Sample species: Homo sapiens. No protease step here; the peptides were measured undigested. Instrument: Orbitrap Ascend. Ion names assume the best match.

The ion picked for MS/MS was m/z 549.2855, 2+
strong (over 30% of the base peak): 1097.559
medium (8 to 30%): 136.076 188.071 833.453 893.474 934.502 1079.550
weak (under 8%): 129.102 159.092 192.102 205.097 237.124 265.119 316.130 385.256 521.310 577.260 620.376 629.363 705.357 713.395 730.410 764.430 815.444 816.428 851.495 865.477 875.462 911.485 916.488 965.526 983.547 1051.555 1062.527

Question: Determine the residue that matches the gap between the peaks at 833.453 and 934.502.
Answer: For a gap of 101.049, the match is threonine (T), with residue mass 101.048.

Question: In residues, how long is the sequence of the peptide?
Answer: Its length is 9 residues.

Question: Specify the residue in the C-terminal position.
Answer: Tryptophan, written W.

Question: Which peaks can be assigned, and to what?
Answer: 1097.56: precursor, 833.45: y7, 934.50: y8, 893.47: b8, 136.08: imm Y, 705.36: y6, 237.12: a2, 875.46: b8-H2O, 205.10: y1, 265.12: b2, 316.13: y2-H2O, 916.49: y8-H2O, 159.09: imm W, 620.38: b5, 577.26: y5, 764.43: b7, 865.48: a8, 815.44: y7-H2O, 521.31: b4, 816.43: y7-NH3

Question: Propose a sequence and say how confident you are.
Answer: YTKKVGSEW
ID confidence: almost certain